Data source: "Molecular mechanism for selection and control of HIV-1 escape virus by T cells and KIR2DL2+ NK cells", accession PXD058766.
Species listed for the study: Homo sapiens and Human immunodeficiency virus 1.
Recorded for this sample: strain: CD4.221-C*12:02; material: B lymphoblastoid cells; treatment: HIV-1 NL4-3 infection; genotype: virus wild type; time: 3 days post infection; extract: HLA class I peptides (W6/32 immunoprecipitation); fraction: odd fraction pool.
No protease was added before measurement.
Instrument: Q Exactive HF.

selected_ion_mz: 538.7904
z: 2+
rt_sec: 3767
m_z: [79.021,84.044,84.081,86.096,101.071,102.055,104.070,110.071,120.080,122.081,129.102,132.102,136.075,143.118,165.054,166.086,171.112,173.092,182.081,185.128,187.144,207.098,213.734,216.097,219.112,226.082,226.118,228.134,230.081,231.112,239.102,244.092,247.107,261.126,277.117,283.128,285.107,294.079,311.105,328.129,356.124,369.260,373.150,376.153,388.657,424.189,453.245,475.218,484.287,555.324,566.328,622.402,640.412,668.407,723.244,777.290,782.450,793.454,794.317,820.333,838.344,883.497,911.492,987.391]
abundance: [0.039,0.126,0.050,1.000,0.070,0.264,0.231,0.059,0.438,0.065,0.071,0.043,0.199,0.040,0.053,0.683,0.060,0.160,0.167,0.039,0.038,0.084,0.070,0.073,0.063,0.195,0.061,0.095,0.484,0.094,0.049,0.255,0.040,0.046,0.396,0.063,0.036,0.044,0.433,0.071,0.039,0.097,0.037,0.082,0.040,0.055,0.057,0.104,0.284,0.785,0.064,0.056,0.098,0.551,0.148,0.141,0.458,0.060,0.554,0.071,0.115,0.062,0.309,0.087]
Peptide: RIVDALNEF [firm]
Modifications: none | Calculated monoisotopic mass: 1075.5662 Da | Backbone bonds with an ion: 6 of 8 | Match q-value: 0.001 | Source protein: Folliculin-interacting protein 1 (FNIP1, Q8TF40) | Residues: 392-400 | Species: Homo sapiens | Precursor neutral mass: 1075.566 Da
Identified fragments: immonium E-H2O at 84.044; immonium L/I at 86.096; immonium E at 102.055; immonium F at 120.080; y1 at 166.086; int. AL at 185.128; int. NE-CO at 216.097; int. NE-H2O at 226.082; int. LN at 228.134; int. NE at 244.092; y2-H2O at 277.117; b3 at 369.260; b4 at 484.287; b5 at 555.324; a6 at 640.412; b6 at 668.407; b7 at 782.450; a8 at 883.497; b8 at 911.492